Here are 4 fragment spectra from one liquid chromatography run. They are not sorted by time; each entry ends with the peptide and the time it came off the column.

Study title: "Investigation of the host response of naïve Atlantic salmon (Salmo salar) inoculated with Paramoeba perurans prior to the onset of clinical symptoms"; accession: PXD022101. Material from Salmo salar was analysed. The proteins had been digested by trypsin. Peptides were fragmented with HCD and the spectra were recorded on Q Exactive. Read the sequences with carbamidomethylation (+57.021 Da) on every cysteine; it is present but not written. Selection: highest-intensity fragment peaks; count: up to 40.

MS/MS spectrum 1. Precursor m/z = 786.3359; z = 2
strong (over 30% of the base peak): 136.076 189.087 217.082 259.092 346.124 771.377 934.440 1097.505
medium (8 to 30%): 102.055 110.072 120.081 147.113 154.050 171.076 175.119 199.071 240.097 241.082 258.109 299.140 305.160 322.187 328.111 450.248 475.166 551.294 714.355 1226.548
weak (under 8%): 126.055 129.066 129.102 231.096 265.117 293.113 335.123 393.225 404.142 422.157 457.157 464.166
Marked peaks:
m/z 175.119: y1 +R
m/z 322.187: y2 +F
m/z 393.225: y3 +A
m/z 450.248: y4 +G
m/z 551.294: y5 +T
m/z 714.355: y6 +Y
m/z 771.377: y7 +G
m/z 934.440: y8 +Y
m/z 1097.505: y9 +Y
m/z 1226.548: y10 +Q(deam)
m/z 217.082: b2 +SE
m/z 346.124: b3 +E
m/z 475.166: b4 +Q(deam)
m/z 305.160: y2-NH3
m/z 199.071: b2-H2O
m/z 328.111: b3-H2O
m/z 457.157: b4-H2O
m/z 189.087: a2
m/z 129.066: GA internal
m/z 231.096: EE-CO internal
m/z 241.082: EE-H2O internal
m/z 259.092: EE internal
m/z 265.117: YT internal
m/z 293.113: Q(deam)Y internal
m/z 404.142: EQ(deam)Y-H2O internal
m/z 422.157: EQ(deam)Y internal
m/z 102.055: E immonium
m/z 120.081: F immonium
m/z 136.076: Y immonium
Call: SEEQ(deam)YYGYTGAFR (99%)
tR = 32.3 min

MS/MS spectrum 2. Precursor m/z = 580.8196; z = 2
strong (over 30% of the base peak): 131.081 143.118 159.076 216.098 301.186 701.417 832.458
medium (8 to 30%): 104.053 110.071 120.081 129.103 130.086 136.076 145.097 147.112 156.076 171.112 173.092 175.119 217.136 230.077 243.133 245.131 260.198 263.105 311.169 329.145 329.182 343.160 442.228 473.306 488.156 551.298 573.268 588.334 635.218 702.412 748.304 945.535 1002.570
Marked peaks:
m/z 147.112: y1 +K
m/z 260.198: y2 +L
m/z 473.306: y4 +NV
m/z 588.334: y5 +D
m/z 701.417: y6 +I
m/z 832.458: y7 +M
m/z 945.535: y8 +L
m/z 1002.570: y9 +G
m/z 159.076: b2 +SA
m/z 216.098: b3 +G
m/z 329.182: b4 +L
m/z 129.103: y1-H2O
m/z 130.086: y1-NH3
m/z 311.169: b4-H2O
m/z 131.081: a2
m/z 301.186: a4
m/z 143.118: GL-CO internal
m/z 171.112: GL internal
m/z 217.136: LM-CO internal
m/z 230.077: DN internal
m/z 245.131: LM internal
m/z 329.145: DNV internal
m/z 343.160: IDN internal
m/z 442.228: IDNV internal
m/z 104.053: M immonium
Call: SAGLMIDNVLK (99%)
tR = 38.7 min

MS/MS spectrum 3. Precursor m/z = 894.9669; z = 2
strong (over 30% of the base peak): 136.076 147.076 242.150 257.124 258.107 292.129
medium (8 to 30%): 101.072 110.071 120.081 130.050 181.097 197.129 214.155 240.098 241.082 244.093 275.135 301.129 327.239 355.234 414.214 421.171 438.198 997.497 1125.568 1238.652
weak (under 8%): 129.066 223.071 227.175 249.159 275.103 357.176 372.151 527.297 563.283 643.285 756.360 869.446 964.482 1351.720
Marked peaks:
m/z 147.076: y1 +Q
m/z 275.135: y2 +Q
m/z 438.198: y3 +Y
m/z 964.482: y7
m/z 129.066: b2 +AG
m/z 242.150: b3 +I
m/z 355.234: b4 +L
m/z 1125.568: b10
m/z 563.283: b10^2
m/z 1238.652: b11 +I
m/z 130.050: y1-NH3
m/z 257.124: y2-H2O
m/z 258.107: y2-NH3
m/z 421.171: y3-NH3
m/z 101.072: a2
m/z 214.155: a3
m/z 327.239: a4
m/z 227.175: IL internal
m/z 244.093: QD internal
m/z 292.129: YQ internal
m/z 301.129: YH internal
m/z 357.176: LQD internal
m/z 372.151: QDQ internal
m/z 414.214: YHI internal
m/z 527.297: YHIL internal
m/z 110.071: H immonium
m/z 136.076: Y immonium
Call: AGILQDQVYHILYQQ (99%)
tR = 49.7 min

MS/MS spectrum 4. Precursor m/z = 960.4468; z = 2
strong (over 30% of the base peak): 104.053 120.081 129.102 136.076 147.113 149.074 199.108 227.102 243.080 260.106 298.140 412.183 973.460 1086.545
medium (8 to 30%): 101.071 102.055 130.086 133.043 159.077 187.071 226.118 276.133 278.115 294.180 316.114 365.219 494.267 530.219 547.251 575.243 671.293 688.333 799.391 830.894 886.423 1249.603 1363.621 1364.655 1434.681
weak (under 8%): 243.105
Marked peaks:
m/z 147.113: y1 +K
m/z 294.180: y2 +F
m/z 365.219: y3 +A
m/z 494.267: y4 +E
m/z 799.391: y7 +GTF
m/z 886.423: y8 +S
m/z 973.460: y9 +S
m/z 1086.545: y10 +I
m/z 1249.603: y11 +Y
m/z 1434.681: y13 +AN
m/z 830.894: y15^2 +PE
m/z 260.106: b2 +MQ
m/z 671.293: b6
m/z 129.102: y1-H2O
m/z 130.086: y1-NH3
m/z 243.080: b2-NH3
m/z 159.077: GT internal
m/z 199.108: PE-CO internal
m/z 226.118: QP internal
m/z 227.102: PE internal
m/z 278.115: NY internal
m/z 298.140: PEA internal
m/z 412.183: PEAN internal
m/z 575.243: PEANY internal
m/z 688.333: PEANYI internal
m/z 101.071: Q immonium
m/z 102.055: E immonium
m/z 104.053: M immonium
m/z 120.081: F immonium
m/z 136.076: Y immonium
Call: MQPEANYISSGTFEAFK (99%)
tR = 40.7 min